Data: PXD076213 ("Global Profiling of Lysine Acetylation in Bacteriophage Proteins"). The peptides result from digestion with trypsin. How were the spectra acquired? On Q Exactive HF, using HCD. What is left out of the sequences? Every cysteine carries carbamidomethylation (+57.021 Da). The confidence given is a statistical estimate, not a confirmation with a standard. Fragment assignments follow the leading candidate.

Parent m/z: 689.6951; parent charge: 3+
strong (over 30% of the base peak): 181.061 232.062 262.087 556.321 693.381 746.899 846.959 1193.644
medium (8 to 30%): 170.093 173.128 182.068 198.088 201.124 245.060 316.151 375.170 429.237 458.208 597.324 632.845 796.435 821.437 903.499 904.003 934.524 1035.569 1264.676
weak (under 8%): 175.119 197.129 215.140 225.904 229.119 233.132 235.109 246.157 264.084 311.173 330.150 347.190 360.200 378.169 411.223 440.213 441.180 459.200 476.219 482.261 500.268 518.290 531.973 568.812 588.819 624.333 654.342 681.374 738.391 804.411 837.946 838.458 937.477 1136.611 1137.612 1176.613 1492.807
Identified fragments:
- y1, 175.119
- y2, 246.157
- y3, 360.200
- y5, 556.321
- y6, 693.381
- y6²⁺, 347.190
- y7, 821.437
- y7²⁺, 411.223
- y8, 934.524
- y9, 1035.569
- y9²⁺, 518.290
- y10, 1136.611
- y10²⁺, 568.812
- y11, 1193.644
- y11²⁺, 597.324
- y12, 1264.676
- y12²⁺, 632.845
- y14, 1492.807
- y14²⁺, 746.899
- y15²⁺, 796.435
- y16²⁺, 846.959
- y17²⁺, 903.499
- b2, 262.087
- b3, 375.170
- b4, 476.219
- y7-NH3, 804.411
- y11-NH3, 1176.613
- y11-NH3²⁺, 588.819
- y12-NH3²⁺, 624.333
- y14-NH3²⁺, 738.391
- y16-H2O²⁺, 837.946
- b2-CH4SO, 198.088
- b2-NH3, 245.060
- b3-CH4SO, 311.173
- b4-H2O, 458.208
- int. TV-CO, 173.128
- int. PV, 197.129
- int. TV, 201.124
- int. IT, 215.140
- int. DL, 229.119
- int. TVD, 316.151
- int. ITVD, 429.237
- y17²⁺+i, 904.003
- y10+i, 1137.612
Call: NM[Oxidation]ITVDLAGTTLQHPVNAR
ID confidence: 0.99
Modified residues: oxidation on M2 | Share of listed intensity explained: 80% | Backbone bonds with an ion: 15 of 18 | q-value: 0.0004 | Neutral mass: 2066.063 Da | Order taken from the database: N1-M2, D6-L7, P15-V16